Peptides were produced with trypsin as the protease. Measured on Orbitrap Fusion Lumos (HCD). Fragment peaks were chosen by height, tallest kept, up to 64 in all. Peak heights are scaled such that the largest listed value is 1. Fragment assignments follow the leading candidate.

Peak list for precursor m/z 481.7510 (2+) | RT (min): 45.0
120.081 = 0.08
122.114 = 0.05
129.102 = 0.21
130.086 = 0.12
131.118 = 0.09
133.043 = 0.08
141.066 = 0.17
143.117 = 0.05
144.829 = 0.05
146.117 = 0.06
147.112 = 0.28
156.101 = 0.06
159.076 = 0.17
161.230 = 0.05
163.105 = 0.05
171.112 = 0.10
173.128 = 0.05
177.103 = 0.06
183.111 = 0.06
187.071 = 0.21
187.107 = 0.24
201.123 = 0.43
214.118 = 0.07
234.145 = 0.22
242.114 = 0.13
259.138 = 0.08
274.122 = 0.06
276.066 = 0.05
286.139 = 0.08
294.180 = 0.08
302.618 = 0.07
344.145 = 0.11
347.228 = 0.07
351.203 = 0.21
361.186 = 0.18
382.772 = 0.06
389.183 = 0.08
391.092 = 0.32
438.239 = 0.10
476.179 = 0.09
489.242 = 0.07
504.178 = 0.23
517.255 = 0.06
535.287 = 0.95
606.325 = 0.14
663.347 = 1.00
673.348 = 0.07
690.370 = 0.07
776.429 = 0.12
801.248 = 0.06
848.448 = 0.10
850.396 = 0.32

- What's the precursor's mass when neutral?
  With 1.00728 as the proton mass, (m/z − 1.00728) × 2 = 961.487 Da.

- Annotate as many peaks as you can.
  120.081 is F immonium; 129.102 is y1-H2O; 130.086 is y1-NH3; 143.117 is int. IG-CO; 147.112 is y1; 159.076 is a2; 171.112 is int. IG; 187.071 is b2; 242.114 is int. PSG; 259.138 is y5-H2O^2; 286.139 is int. DIG; 294.180 is y2; 351.203 is y3; 389.183 is int. PSGF; 438.239 is y4; 535.287 is y5; 606.325 is y6; 663.347 is y7; 776.429 is y8

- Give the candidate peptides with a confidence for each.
  ADIGAPSGFK
Estimated probability: 0.99
Close rivals: none